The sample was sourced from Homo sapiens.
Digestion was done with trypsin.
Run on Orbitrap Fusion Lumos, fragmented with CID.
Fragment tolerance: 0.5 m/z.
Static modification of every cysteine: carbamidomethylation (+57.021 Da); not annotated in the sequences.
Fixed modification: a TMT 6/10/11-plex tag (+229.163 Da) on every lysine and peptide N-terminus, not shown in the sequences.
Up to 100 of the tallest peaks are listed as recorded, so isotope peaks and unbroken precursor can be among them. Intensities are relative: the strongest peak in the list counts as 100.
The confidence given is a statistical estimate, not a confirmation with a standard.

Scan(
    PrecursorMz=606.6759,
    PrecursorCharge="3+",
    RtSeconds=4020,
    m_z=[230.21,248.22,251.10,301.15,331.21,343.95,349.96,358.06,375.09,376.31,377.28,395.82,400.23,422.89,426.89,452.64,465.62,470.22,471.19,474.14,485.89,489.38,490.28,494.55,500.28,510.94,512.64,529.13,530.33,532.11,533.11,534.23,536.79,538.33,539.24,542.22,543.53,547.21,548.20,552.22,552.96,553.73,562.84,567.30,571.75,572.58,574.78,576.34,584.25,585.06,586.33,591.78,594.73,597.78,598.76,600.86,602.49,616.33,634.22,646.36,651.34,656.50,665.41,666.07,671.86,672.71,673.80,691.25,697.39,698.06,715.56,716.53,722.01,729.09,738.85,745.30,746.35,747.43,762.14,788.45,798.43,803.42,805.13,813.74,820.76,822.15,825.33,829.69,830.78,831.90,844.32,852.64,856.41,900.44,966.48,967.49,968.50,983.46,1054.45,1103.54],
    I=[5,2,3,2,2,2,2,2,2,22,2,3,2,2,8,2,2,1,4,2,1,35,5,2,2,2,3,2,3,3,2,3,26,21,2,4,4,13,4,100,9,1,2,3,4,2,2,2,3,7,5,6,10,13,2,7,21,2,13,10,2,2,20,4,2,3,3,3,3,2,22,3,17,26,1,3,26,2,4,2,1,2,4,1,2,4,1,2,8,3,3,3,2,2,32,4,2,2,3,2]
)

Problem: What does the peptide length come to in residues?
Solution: Peptide length = 12 residues.

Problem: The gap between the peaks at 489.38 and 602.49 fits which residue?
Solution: The observed gap, 113.11, agrees with the residue mass of leucine or isoleucine (L/I), 113.08.

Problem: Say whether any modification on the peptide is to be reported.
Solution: No, there is none to report.

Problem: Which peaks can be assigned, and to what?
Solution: 552.22 (b8++); 489.38 (y2); 966.48 (b7); 746.35 (b5); 536.79 (y7++); 715.56 (y4); 376.31 (y1); 602.49 (y3); 665.41 (b10++); 722.01 (b11++); 594.73 (y8++); 490.28 (y2 isotope); 967.49 (b7 isotope); 852.64 (y5); 716.53 (y4 isotope); 747.43 (b5 isotope); 803.42 (b6); 301.15 (b1); 1103.54 (b8); 377.28 (y1 isotope)

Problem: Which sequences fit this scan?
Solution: AESNDGYHIILK
Confidence: secure

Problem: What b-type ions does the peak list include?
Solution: b1, b5, b6, b7, b8, b10 and b11.

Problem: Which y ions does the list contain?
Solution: y1, y2, y3, y4, y5, y7 and y8.

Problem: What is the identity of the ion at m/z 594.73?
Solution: The signal at m/z 594.73 is annotated y8++: the last 8 residues (DGYHIILK), charge 2+.

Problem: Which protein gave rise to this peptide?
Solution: Transcription factor CP2-like protein 1 (TFCP2L1, Q9NZI6), residues 465 to 476.